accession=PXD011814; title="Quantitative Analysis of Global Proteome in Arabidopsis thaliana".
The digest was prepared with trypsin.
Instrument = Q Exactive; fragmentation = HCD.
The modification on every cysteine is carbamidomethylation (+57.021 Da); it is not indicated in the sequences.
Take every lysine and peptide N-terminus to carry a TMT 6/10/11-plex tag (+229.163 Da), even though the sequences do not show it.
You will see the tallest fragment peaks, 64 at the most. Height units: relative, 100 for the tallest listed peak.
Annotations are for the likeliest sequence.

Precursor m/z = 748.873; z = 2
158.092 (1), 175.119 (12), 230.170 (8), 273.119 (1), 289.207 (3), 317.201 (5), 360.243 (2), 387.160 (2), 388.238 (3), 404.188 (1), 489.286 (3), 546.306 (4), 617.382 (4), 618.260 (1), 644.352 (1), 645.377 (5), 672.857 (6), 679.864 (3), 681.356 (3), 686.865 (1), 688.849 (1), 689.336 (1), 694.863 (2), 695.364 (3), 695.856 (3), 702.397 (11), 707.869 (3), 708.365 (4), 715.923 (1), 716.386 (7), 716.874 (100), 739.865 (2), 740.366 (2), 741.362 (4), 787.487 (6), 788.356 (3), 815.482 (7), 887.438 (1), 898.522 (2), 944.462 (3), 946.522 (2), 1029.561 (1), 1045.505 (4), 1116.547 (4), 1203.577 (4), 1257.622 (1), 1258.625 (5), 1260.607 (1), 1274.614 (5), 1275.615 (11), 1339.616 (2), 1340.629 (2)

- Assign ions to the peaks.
  175.119: y1 +R
404.188: y3 +ND
317.201: b1 +S
388.238: b2 +A
489.286: b3 +T
546.306: b4 +G
645.377: b5 +V
702.397: b6 +G
815.482: b7 +I
946.522: b8 +M
158.092: y1-NH3
273.119: y2-NH3
387.160: y3-NH3
887.438: y8-CH4SO
944.462: y9-CH4SO
1045.505: y10-CH4SO
1116.547: y11-CH4SO
1029.561: b9-CH4SO
1258.625: b11-CH4SO
289.207: a1
360.243: a2
617.382: a5
787.487: a7
716.874: p-CH4SO++
739.865: p-H2O++
740.366: p-NH3++
230.170: tag ion

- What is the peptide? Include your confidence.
  SATGVGIMM(ox)NDR 90%; or SATGVGIM(ox)MNDR 5%
Localization is not certain.

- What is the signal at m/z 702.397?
  m/z 702.397, ion b6, the first 6 residues (SATGVG), charge 1+.

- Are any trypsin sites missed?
  None.

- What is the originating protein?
  Alcohol dehydrogenase class-3 (ADH2, Q96533), residues 118 to 129; the same sequence is also encoded elsewhere (other genes: 2).